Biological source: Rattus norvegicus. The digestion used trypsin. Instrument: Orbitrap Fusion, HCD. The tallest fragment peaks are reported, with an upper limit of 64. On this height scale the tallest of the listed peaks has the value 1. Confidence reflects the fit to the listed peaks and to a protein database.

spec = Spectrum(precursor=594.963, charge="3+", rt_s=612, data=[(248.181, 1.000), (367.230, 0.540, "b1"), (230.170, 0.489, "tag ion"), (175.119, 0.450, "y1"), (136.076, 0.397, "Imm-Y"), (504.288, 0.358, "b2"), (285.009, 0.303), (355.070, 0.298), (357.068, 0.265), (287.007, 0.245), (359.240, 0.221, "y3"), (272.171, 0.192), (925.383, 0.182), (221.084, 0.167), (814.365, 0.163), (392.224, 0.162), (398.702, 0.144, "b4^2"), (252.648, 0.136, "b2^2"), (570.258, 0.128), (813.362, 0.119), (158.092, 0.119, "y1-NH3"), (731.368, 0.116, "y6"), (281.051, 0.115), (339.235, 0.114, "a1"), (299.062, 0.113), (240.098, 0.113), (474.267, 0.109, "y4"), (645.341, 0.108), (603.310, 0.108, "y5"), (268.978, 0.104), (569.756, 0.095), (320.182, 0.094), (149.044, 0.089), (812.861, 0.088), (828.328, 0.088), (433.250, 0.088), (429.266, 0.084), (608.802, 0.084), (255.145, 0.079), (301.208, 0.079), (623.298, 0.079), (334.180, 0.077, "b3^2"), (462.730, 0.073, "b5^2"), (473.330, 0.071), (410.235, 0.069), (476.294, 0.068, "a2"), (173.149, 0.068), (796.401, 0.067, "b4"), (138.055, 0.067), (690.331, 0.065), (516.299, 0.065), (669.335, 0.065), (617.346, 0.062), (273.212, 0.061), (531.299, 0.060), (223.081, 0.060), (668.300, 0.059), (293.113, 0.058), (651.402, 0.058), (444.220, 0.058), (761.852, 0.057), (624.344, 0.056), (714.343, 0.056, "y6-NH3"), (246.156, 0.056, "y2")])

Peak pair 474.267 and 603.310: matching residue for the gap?
Between the peaks lies a gap of 129.043, matching glutamate (E), for which the residue mass is 129.043.

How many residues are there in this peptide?
The peptide is 12 residues long.

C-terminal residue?
R, arginine.

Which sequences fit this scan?
(+229.16)-HHYEQQQEDLAR
ID confidence: 99%

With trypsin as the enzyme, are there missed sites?
It has none.

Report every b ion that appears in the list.
b1, b2, b3, b4 and b5.

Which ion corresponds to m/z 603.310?
It is y5 at m/z 603.310: the last 5 residues (EDLAR), charge 1+.